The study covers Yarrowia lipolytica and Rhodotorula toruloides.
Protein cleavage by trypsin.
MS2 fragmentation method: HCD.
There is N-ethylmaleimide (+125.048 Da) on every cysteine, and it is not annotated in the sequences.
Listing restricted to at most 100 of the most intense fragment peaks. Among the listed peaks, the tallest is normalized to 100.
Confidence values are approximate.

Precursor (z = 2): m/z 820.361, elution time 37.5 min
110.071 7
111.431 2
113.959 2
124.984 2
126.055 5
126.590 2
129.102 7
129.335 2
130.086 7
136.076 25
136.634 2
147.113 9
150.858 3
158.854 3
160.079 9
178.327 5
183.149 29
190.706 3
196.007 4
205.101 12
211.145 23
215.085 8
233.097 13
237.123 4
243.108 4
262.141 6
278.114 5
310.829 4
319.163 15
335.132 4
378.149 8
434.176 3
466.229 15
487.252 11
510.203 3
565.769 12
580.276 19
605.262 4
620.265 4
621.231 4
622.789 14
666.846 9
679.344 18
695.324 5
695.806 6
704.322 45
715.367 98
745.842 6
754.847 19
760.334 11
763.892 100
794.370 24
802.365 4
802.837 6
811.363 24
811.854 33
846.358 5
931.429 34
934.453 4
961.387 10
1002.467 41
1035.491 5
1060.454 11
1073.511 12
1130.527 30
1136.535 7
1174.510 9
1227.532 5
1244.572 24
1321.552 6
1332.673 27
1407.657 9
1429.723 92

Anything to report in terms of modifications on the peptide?
Negative.

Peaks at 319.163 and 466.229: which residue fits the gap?
The spacing of 147.066 matches phenylalanine (F), whose residue mass is 147.068.

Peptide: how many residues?
Peptide length = 15 residues.

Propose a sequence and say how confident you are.
1. MTYNGAAHDVNFGDK (firm)

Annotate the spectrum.
| m/z | ion |
|---|---|
| 704.32 | y13^2 |
| 1002.47 | y9 |
| 931.43 | y8 |
| 811.85 | parent-NH3^2 |
| 1130.53 | y11 |
| 136.08 | immonium Y |
| 811.36 | parent-H2O^2 |
| 794.37 | y7 |
| 1244.57 | y12 |
| 754.85 | y14^2 |
| 580.28 | y5 |
| 679.34 | y6 |
| 466.23 | y4 |
| 319.16 | y3 |
| 622.79 | y12^2 |
| 233.10 | b2 |
| 205.10 | a2 |
| 565.77 | y11^2 |
| 1073.51 | y10 |
| 1060.45 | b10 |
| 961.39 | b9 |
| 147.11 | y1 |
| 1174.51 | b11 |
| 378.15 | b3-H2O |
| 215.09 | b2-H2O |
| 129.10 | y1-H2O |
| 110.07 | immonium H |
| 130.09 | y1-NH3 |
| 262.14 | y2 |
| 695.81 | y13-NH3^2 |
| 745.84 | y14-H2O^2 |
| 278.11 | internal-YN |
| 846.36 | b8 |
| 695.32 | y13-H2O^2 |
| 1227.53 | y12-NH3 |
| 243.11 | internal-NGA |
| 621.23 | b6-NH3 |
| 510.20 | b4 |

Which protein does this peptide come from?
Ammonium-dependent carbamoyl phosphate synthetase (AAT19DRAFT_16681, A0A2T0A411, Rhodotorula toruloides), residues 965 to 979 (shared; other genes: 1).

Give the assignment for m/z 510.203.
The m/z 510.203 peak is b4, meaning the first 4 residues (MTYN), charge 1+.

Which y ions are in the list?
y1, y2, y3, y4, y5, y6, y7, y8, y9, y10, y11, y12, y13 and y14.